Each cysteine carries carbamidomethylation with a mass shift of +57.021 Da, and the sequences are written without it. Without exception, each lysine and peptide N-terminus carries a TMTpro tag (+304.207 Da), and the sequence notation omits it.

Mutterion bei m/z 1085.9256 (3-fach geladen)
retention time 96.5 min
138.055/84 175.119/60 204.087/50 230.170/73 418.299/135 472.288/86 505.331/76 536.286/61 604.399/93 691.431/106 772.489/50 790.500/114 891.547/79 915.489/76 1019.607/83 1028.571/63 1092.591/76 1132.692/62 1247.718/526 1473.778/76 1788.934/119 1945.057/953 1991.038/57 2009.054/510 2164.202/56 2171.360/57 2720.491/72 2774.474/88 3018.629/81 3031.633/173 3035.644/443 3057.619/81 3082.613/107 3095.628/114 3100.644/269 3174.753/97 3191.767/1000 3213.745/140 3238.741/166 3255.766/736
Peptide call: LSVSVTQLDPKEEELSLQDITM[+15.9949]R (99%)
Modified residues: oxidation on M22 | Formula: C128[13C]14H241N31[15N]4O48S | Error: -0.5 ppm | Cleavages seen: 12 of 22 | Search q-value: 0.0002 | Protein: Actin-binding protein WASF1 (Wasf1, Q5BJU7) | Location: 76-98 | Taxon: Rattus norvegicus | Precursor neutral mass: 3254.755 Da | Order taken from the database: P10-E14, L15-D19, I20-M22
Peak assignments: y1 +R = 175.119, y4 +ITM[+15.9949] = 536.286, y14 = 2009.054, b1 +L = 418.299, b2 +S = 505.331, b3 +V = 604.399, b4 +S = 691.431, b5 +V = 790.500, b6 +T = 891.547, b7 +Q = 1019.607, b8 +L = 1132.692, b9 +D = 1247.718, b14 = 2164.202, b19 = 2720.491, y4-CH4SO = 472.288, y8-CH4SO = 915.489, y9-CH4SO = 1028.571, y14-CH4SO = 1945.057, y14-H2O = 1991.038, y22-CH4SO = 2774.474, b5-H2O = 772.489, precursor = 3255.766

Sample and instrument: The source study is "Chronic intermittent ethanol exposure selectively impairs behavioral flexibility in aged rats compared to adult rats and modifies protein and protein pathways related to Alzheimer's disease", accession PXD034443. Derived from Rattus norvegicus. Conditions of this sample: material: hippocampus; time: young adult (8 weeks old at start); tmt mix: ethanol gavage and water gavage rats; fraction: 1. Digestion protease: trypsin. What were the spectra measured on? Q Exactive HF.